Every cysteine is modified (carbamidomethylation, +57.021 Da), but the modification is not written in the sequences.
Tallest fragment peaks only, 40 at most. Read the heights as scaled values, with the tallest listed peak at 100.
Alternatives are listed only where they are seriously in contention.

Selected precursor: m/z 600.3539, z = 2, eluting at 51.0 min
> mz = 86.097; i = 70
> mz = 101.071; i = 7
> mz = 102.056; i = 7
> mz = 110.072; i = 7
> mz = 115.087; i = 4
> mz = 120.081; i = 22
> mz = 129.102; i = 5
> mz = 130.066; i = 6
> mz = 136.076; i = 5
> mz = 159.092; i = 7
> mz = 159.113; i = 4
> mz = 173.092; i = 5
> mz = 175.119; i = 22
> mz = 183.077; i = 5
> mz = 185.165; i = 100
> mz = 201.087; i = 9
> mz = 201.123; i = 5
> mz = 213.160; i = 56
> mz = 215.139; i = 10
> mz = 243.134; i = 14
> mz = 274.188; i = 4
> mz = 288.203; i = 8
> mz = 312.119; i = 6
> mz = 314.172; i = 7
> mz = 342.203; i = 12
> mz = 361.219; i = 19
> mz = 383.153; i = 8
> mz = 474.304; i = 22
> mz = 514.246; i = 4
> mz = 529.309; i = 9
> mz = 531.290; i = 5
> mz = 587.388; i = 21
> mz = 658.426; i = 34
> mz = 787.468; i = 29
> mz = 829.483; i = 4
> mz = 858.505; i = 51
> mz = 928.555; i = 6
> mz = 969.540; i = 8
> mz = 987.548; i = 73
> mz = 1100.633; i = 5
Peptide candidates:
  VLEAEALISVR, 99%
Elemental formula: C53H94N14O17 | Explained intensity: 83% | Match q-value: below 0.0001 | Protein match: Transcriptional regulator (GntR-family) (FRAAL4915, Q0RG33) | Residues: 56-66 | Taxon: Frankia alni | Precursor neutral mass: 1198.693 Da | Residues the ladder does not order: none
Fragment matches:
imm. L/I	86.097
imm. E	102.056
EA-CO internal	173.092
y1	175.119
EA-H2O internal	183.077
a2	185.165
EA internal	201.087
IS internal	201.123
b2	213.160
LE-CO internal	215.139
LE internal	243.134
y2	274.188
LEA internal	314.172
b3	342.203
y3	361.219
y4	474.304
y5	587.388
y6	658.426
y7	787.468
y8	858.505
y9-H2O	969.540
y9	987.548
y10	1100.633

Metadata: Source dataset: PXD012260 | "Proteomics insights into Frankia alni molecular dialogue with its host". Species sampled: Frankia alni ACN14a. Digestion: trypsin. Instrument: Q Exactive.